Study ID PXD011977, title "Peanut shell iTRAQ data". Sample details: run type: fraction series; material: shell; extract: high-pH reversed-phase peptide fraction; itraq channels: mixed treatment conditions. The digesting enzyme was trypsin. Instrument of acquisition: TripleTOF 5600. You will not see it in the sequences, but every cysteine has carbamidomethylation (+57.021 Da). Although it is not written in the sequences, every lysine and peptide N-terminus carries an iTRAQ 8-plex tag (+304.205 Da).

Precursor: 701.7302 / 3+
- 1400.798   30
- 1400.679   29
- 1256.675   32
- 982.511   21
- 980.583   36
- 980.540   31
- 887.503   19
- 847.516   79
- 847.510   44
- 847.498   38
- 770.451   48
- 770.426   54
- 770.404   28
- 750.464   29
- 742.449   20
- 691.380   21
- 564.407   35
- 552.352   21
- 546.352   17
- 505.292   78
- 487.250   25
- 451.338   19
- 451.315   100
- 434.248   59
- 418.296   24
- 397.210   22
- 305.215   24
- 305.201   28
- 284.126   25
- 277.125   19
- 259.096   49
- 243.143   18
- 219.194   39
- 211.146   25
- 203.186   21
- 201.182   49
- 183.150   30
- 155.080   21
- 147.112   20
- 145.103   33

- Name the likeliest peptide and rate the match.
  * EAPPAPLFEPGELK (almost certain, 99%)

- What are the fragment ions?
  434.248 is b1 | 451.315 is y1 | 487.250 is int PLFE | 505.292 is b2 | 564.407 is y2 | 750.464 is y4 | 770.426 is b5 | 847.516 is y5 | 980.583 is b7 | 1256.675 is b9